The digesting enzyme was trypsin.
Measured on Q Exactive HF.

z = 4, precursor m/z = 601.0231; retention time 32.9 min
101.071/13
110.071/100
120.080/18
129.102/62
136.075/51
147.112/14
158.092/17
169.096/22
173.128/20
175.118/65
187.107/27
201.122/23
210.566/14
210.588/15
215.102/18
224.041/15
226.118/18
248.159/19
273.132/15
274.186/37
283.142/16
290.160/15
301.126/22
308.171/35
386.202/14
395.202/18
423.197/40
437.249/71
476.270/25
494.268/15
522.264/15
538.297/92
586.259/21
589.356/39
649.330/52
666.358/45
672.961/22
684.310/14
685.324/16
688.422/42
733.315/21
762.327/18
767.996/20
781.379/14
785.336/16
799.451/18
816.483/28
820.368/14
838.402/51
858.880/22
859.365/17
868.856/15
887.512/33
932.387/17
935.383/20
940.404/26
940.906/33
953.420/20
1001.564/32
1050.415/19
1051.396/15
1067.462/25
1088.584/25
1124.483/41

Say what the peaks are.
101.071,Q immonium
110.071,H immonium
120.080,F immonium
136.075,Y immonium
158.092,y1-NH3
175.118,y1
187.107,a2
215.102,b2
273.132,internal HY-CO
274.186,y2
301.126,internal HY
308.171,internal GLH
423.197,internal DGLH
437.249,y3
494.268,a5
522.264,b5
538.297,y4
649.330,y5-NH3
666.358,y5
672.961,y17+++
684.310,y12++
685.324,b6
733.315,y13-NH3++
767.996,y20+++
781.379,y6
785.336,y14++
838.402,y7
858.880,y15++
932.387,b17++
940.404,y16++
940.906,y16++ isotope
953.420,y8
1067.462,y9
1124.483,y10

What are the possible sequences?
VDGLHYFSDDKGNDGDQTYVR
Probability: 0.99
Probably co-isolated: LSNAQVIDITK, charge 2, m/z 601.34; its peaks: y1 147.112, b2 201.122, y2 248.159, b4 386.202, y4 476.270, y5 589.356, y6 688.422, y7 816.483, y8 887.512, y9 1001.564, y10 1088.584